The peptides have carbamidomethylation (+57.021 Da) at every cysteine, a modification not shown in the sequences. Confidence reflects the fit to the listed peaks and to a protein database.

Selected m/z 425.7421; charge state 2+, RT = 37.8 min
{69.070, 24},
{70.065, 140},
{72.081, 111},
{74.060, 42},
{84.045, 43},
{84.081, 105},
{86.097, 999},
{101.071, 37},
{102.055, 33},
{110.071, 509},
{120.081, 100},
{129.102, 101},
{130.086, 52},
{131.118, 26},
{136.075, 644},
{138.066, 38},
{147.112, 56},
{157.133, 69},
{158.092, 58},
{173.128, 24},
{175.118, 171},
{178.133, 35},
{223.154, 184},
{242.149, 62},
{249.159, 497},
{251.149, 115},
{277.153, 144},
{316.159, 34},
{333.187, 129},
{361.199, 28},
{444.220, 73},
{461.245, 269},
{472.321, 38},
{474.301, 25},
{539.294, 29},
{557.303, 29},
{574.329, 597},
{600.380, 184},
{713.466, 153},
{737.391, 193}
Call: LYLQGTR (99%)
Mods: none
Theoretical neutral mass: 849.4709 Da
Bond coverage: 5 of 6
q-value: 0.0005
Protein's organism: Mytilus edulis
Neutral mass: 849.470 Da
Peak assignments:
{69.070, 24} ?,
{70.065, 140} ?,
{72.081, 111} ?,
{74.060, 42} Imm-T,
{84.045, 43} Imm-Q-NH3,
{84.081, 105} ?,
{86.097, 999} Imm-L/I,
{101.071, 37} Imm-Q,
{102.055, 33} ?,
{110.071, 509} ?,
{120.081, 100} ?,
{129.102, 101} ?,
{130.086, 52} ?,
{131.118, 26} ?,
{136.075, 644} Imm-Y,
{138.066, 38} ?,
{147.112, 56} ?,
{157.133, 69} ?,
{158.092, 58} y1-NH3,
{173.128, 24} ?,
{175.118, 171} y1,
{178.133, 35} ?,
{223.154, 184} ?,
{242.149, 62} int(LQ),
{249.159, 497} a2,
{251.149, 115} ?,
{277.153, 144} b2,
{316.159, 34} y3-NH3,
{333.187, 129} y3,
{361.199, 28} ?,
{444.220, 73} y4-NH3,
{461.245, 269} y4,
{472.321, 38} ?,
{474.301, 25} ?,
{539.294, 29} ?,
{557.303, 29} b5-H2O,
{574.329, 597} y5,
{600.380, 184} ?,
{713.466, 153} ?,
{737.391, 193} y6

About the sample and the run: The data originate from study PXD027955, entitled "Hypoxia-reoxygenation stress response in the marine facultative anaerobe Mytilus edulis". The sample was taken from Mytilus edulis. Recorded for this sample: material: digestive gland mitochondria; extract: phosphoprotein enrichment; treatment: normoxic control. Proteins were cut into peptides with trypsin. The peptides were measured on Q Exactive.